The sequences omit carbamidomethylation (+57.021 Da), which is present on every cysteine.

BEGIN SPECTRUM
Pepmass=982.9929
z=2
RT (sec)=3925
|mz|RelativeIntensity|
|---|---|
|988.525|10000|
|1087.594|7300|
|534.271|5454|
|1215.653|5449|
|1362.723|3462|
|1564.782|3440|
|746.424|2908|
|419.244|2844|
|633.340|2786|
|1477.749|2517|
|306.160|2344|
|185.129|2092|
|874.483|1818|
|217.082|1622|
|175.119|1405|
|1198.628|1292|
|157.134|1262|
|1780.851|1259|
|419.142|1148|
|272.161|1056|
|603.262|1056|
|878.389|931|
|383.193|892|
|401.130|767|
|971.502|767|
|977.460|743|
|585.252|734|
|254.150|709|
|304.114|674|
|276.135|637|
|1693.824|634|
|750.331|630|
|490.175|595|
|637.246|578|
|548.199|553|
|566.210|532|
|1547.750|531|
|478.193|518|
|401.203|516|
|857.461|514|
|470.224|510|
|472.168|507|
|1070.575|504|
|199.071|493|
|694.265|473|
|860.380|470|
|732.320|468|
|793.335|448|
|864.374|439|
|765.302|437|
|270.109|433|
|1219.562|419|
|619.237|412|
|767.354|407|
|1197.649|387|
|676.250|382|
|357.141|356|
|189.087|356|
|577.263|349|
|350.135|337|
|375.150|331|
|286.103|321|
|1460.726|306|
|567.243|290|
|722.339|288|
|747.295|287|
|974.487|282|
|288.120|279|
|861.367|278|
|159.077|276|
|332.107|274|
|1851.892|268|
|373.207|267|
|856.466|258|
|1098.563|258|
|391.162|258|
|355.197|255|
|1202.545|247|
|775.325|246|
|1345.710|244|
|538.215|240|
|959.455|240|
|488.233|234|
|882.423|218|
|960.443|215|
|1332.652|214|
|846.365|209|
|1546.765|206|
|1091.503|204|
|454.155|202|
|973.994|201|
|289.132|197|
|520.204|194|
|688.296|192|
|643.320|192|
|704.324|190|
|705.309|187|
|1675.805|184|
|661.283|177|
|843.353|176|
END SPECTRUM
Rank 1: IASESDFQVNQLVDIMR (99%)
Monoisotopic mass: 1963.9673 Da
Mass error: +2.0 ppm
Explained intensity: 88%
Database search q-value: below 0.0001
Taxon: Photorhabdus laumondii
Neutral mass: 1963.971 Da
Residues whose order the peaks leave open: none
Ions assigned:
* 988.53 = y8
* 1087.59 = y9
* 534.27 = y4
* 1215.65 = y10
* 1362.72 = y11
* 1564.78 = y13
* 746.42 = y6
* 419.24 = y3
* 633.34 = y5
* 1477.75 = y12
* 306.16 = y2
* 185.13 = b2
* 874.48 = y7
* 217.08 = int(SE)
* 175.12 = y1
* 1198.63 = y10-NH3
* 157.13 = a2
* 1780.85 = y15
* 419.14 = int(SESD)
* 272.16 = b3
* 603.26 = b6
* 878.39 = b8
* 383.19 = b4-H2O
* 971.50 = y8-NH3
* 977.46 = b9
* 585.25 = b6-H2O
* 254.15 = b3-H2O
* 304.11 = int(SES)
* 276.14 = int(FQ)
* 1693.82 = y14
* 750.33 = b7
* 1547.75 = y13-NH3
* 478.19 = int(SDFQ)
* 401.20 = b4
* 857.46 = y7-NH3
* 470.22 = b5-H2O
* 1070.58 = y9-NH3
* 199.07 = int(SE-H2O)
* 860.38 = b8-H2O
* 732.32 = b7-H2O
* 270.11 = int(ASE-H2O)
* 1219.56 = b11
* 1197.65 = y10-H2O
* 189.09 = int(SE-CO)
* 350.14 = int(SDF)
* 375.15 = int(ASES)
* 286.10 = int(SES-H2O)
* 1460.73 = y12-NH3
* 722.34 = a7
* 974.49 = p-NH3++
* 288.12 = int(ASE)
* 861.37 = b8-NH3
* 159.08 = int(AS)
* 332.11 = int(ESD)
* 1851.89 = y16
* 373.21 = a4
* 856.47 = y7-H2O
* 391.16 = int(DFQ)
* 1202.55 = b11-NH3
* 959.46 = b9-H2O
* 488.23 = b5
* 882.42 = y15-NH3++
* 960.44 = b9-H2O M+1
* 1332.65 = b12
* 1091.50 = b10
* 973.99 = p-H2O++
* 289.13 = y2-NH3
* 1675.81 = y14-H2O

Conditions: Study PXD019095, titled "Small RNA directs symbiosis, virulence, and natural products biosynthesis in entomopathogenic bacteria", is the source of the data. The specimen is from Photorhabdus laumondii. Digest: trypsin. The mass spectrometer was Q Exactive.